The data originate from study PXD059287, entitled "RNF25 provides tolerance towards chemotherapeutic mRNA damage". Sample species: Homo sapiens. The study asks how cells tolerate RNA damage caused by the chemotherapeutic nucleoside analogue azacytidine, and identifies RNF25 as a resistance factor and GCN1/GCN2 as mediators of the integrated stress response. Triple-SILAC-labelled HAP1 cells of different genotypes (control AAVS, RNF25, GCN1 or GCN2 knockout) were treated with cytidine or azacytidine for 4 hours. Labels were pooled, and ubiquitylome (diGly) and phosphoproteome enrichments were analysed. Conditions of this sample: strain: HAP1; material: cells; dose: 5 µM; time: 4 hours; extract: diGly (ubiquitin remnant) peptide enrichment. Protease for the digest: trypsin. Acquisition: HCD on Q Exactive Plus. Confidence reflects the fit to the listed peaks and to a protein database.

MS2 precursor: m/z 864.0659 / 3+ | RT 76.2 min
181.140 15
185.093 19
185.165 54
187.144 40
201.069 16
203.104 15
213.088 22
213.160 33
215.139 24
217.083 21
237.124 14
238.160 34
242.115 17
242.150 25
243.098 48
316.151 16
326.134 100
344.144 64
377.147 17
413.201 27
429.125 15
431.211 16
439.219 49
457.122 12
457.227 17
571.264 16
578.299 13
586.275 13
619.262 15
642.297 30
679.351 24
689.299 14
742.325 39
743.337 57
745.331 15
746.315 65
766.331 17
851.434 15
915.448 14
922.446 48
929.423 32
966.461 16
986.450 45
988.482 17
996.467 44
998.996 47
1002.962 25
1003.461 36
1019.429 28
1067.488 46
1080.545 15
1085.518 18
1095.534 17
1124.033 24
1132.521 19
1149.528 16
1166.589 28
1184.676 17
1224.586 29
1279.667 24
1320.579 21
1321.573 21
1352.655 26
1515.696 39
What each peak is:
| m/z | ion |
|---|---|
| 181.14 | y1 |
| 571.26 | y4 |
| 642.30 | y5 |
| 743.34 | y6 |
| 929.42 | y7 |
| 986.45 | y8 |
| 1149.53 | y9 |
| 213.16 | b2 |
| 578.30 | y5-CH4SO |
| 679.35 | y6-CH4SO |
| 922.45 | y8-CH4SO |
| 1085.52 | y9-CH4SO |
| 1320.58 | y11-NH3 |
| 185.17 | a2 |
| 1321.57 | y11-NH3 iso1 |
Possible sequences:
* LVSSPC[+125.0477]C[+125.0477]IVTSTYGWTANM[+15.9949]ER[+6.0201] (prob. 90%)
Taxon: Homo sapiens
Precursor neutral mass: 2589.176 Da